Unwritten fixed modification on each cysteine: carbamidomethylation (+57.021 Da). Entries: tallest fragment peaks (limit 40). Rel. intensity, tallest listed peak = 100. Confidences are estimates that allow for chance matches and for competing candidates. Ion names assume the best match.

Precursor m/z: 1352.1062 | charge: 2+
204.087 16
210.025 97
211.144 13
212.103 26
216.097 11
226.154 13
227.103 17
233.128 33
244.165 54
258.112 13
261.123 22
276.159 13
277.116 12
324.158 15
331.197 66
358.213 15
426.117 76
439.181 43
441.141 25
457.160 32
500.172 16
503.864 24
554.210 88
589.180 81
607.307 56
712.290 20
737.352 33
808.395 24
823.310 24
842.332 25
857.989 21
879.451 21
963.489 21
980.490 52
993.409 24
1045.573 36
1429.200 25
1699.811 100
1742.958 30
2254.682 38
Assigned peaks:
  226.154 y_2-H2O
  233.128 a_2
  244.165 y_2
  261.123 b_2
  331.197 y_3
  358.213 internal PLF
  439.181 internal PPED
  554.210 internal PPEDD
  607.307 y_5
  1699.811 y_15
Suggested sequence: YPPEDDWTPLFAASDEYVFESPK [low]
Observed mass: 2702.198 Da

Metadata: Species: Schistosoma mansoni. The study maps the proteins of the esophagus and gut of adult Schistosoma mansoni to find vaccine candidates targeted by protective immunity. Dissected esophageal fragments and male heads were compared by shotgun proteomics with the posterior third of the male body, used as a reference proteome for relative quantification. Recorded for this sample: material: male head; time: adult, 45 days after mouse infection; sex: male. Digestion: trypsin.